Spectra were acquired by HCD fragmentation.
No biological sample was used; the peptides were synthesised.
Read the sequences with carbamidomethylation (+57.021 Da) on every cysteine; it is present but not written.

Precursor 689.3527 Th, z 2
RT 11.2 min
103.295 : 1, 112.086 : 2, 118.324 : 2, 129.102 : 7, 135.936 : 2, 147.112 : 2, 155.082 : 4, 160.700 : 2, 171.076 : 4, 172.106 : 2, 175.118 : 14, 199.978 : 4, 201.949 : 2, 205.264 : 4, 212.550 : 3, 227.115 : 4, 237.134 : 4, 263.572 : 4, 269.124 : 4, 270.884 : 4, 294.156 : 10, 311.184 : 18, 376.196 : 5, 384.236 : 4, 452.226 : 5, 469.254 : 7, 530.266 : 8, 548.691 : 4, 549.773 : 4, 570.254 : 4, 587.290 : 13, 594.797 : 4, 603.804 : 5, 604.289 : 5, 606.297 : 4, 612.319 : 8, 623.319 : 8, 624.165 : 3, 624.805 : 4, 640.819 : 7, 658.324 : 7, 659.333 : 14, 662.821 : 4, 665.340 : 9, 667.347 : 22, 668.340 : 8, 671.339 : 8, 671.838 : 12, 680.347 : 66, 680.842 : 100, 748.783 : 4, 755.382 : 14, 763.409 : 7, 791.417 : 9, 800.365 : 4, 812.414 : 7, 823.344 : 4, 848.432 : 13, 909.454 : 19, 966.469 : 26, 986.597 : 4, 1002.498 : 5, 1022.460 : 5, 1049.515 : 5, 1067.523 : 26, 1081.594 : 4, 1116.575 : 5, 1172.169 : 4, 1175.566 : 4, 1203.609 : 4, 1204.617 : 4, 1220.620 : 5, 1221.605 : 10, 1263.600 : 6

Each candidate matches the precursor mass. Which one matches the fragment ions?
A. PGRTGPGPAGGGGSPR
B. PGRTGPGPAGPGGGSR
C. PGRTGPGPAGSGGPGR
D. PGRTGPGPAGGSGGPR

PGRTGPGPAGPGGGSR, option B.

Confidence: 99%
Peaks accounted for:
680.84	p-NH3++
680.35	p-H2O++
1067.52	y13
966.47	y12
909.45	y11
311.18	b3
175.12	y1
755.38	y9
848.43	b10
587.29	y7
294.16	b3-NH3
791.42	b9
530.27	y6
612.32	y14++
623.32	b7
658.32	y8
812.41	y10
640.82	y15++
469.25	b5
1263.60	y15-NH3
1049.52	y13-H2O
1116.58	b14
1002.50	b12
376.20	y4
603.80	y14-NH3++
452.23	b5-NH3
1204.62	b15 isotope
570.25	y7-NH3
269.12	internal GPGG
1203.61	b15
606.30	b7-NH3
549.77	b14-H2O++
155.08	b2
112.09	imm R-NH3